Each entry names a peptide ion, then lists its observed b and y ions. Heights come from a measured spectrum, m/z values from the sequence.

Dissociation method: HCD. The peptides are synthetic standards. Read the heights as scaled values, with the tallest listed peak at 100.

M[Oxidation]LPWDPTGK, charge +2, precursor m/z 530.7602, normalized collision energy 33
- 147.113;7 = y1
- 204.134;10 = y2
- 261.127;14 = b2
- 305.182;5 = y3
- 358.180;2 = b3
- 400.701;32 = y7++
- 402.235;90 = y4
- 517.262;23 = y5
- 703.341;14 = y6
- 800.394;100 = y7
- 913.478;2 = y8

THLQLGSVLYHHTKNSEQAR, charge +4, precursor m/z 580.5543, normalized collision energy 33
- 175.119;11 = y1
- 239.114;100 = b2
- 240.632;2 = b4++
- 246.156;2 = y2
- 325.685;3 = b6++
- 352.198;39 = b3
- 357.516;2 = y9+++
- 374.215;17 = y3
- 403.202;13 = y10+++
- 416.717;2 = y7++
- 417.228;2 = b11+++
- 457.557;6 = y11+++
- 467.241;7 = y8++
- 480.257;42 = b4
- 495.252;12 = y12+++
- 503.257;13 = y4
- 528.274;8 = y13+++
- 535.771;48 = y9++
- 557.285;2 = y14+++
- 576.292;16 = y15+++
- 577.309;6 = b15+++
- 590.289;28 = y5
- 593.341;16 = b5
- 604.300;52 = y10++
- 613.987;3 = y16+++
- 650.362;18 = b6
- 685.832;70 = y11++
- 704.332;40 = y6
- 737.394;28 = b7
- 742.374;77 = y12++
- 791.908;18 = y13++
- 832.427;21 = y7
- 835.424;23 = y14++
- 836.462;20 = b8
- 863.935;43 = y15++
- 920.477;40 = y16++
- 933.475;40 = y8
- 949.547;8 = b9
- 1070.534;37 = y9
- 1207.593;3 = y10

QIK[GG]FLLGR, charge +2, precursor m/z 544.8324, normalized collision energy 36
- 175.119;14 = y1
- 232.140;41 = y2
- 242.150;4 = b2
- 345.224;40 = y3
- 424.261;6 = y6++
- 458.309;52 = y4
- 484.288;4 = b3
- 605.377;100 = y5
- 847.515;60 = y6
- 960.599;8 = y7

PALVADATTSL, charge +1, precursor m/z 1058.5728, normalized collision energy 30
- 169.097;43 = b2
- 219.134;3 = y2
- 282.181;100 = b3
- 381.250;61 = b4
- 452.287;32 = b5
- 567.314;59 = b6
- 638.351;23 = b7
- 739.398;14 = b8

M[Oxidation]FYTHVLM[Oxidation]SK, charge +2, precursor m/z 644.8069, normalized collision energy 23
- 234.145;50 = y2
- 295.111;75 = b2
- 381.180;25 = y3
- 458.174;50 = b3
- 494.264;50 = y4
- 497.755;25 = y8++
- 593.333;25 = y5
- 730.392;50 = y6
- 795.349;50 = b6
- 831.439;100 = y7
- 908.433;25 = b7
- 994.503;100 = y8
- 1055.469;25 = b8

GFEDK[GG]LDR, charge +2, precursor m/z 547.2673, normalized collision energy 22
- 175.119;31 = y1
- 205.097;79 = b2
- 290.146;42 = y2
- 323.188;2 = y4++
- 334.140;21 = b3
- 380.701;4 = y5++
- 403.230;36 = y3
- 445.222;100 = y6++
- 449.167;14 = b4
- 518.757;64 = y7++
- 645.368;30 = y4
- 691.305;19 = b5
- 760.395;76 = y5
- 804.389;25 = b6
- 889.437;80 = y6
- 919.416;20 = b7

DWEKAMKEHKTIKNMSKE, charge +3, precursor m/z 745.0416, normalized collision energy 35
- 148.060;40 = y1
- 276.155;60 = y2
- 302.114;100 = b2
- 363.187;33 = y3
- 431.156;20 = b3
- 494.228;13 = y4
- 539.800;7 = y9++
- 608.271;20 = y5
- 630.288;33 = b5
- 642.314;27 = b10++
- 736.366;60 = y6
- 749.380;7 = b12++
- 802.418;13 = y13++
- 837.937;27 = y14++
- 849.450;13 = y7
- 901.984;20 = y15++
- 950.498;33 = y8
- 966.506;20 = y16++
- 979.485;13 = b16++
- 1078.593;13 = y9
- 1155.525;7 = b9

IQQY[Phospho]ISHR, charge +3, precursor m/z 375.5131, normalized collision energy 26
- 156.593;3 = y2++
- 175.119;29 = y1
- 200.109;4 = y3++
- 242.150;16 = b2
- 256.651;2 = y4++
- 312.178;25 = y2
- 370.208;8 = b3
- 378.165;18 = y5++
- 399.210;100 = y3
- 442.195;24 = y6++
- 506.224;10 = y7++
- 512.294;33 = y4
- 613.238;10 = b4
- 755.324;28 = y5
- 883.382;2 = y6

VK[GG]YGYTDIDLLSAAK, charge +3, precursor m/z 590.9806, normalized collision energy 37
- 147.113;16 = y1
- 218.150;27 = y2
- 289.187;24 = y3
- 342.214;25 = b2
- 376.219;56 = y4
- 489.303;51 = y5
- 505.277;21 = b3
- 562.298;7 = b4
- 602.387;36 = y6
- 717.414;100 = y7
- 725.362;27 = b5
- 830.498;16 = y8
- 941.436;33 = b7
- 945.525;13 = y9
- 1169.547;5 = b9

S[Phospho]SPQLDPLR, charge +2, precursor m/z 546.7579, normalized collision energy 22
- 175.119;2 = y1
- 385.256;21 = y3
- 419.743;100 = y7++
- 463.259;4 = y8++
- 480.149;2 = b4
- 500.283;17 = y4
- 593.233;2 = b5
- 613.367;9 = y5
- 708.260;1 = b6
- 741.425;27 = y6
- 838.478;7 = y7
- 925.510;1 = y8

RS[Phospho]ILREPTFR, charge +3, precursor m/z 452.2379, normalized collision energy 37
- 175.119;57 = y1
- 260.648;13 = y4++
- 322.187;15 = y2
- 324.107;8 = b2
- 353.692;6 = b5++
- 403.219;8 = y6++
- 418.213;2 = b6++
- 423.235;22 = y3
- 459.761;14 = y7++
- 516.303;24 = y8++
- 520.288;100 = y4
- 649.330;27 = y5

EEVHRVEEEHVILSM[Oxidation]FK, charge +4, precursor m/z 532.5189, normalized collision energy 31
- 147.113;14 = y1
- 259.092;16 = b2
- 294.181;9 = y2
- 377.712;2 = y6++
- 425.530;7 = b10+++
- 427.246;2 = y7++
- 440.220;7 = b7++
- 441.217;7 = y3
- 496.248;10 = b12+++
- 544.952;16 = y13+++
- 569.262;10 = b9++
- 590.638;31 = y14+++
- 623.661;38 = y15+++
- 637.792;53 = b10++
- 641.333;100 = y5
- 651.321;3 = b5
- 666.675;3 = y16+++
- 687.326;14 = b11++
- 754.417;83 = y6
- 853.485;14 = y7
- 879.432;9 = b7
- 1137.517;17 = b9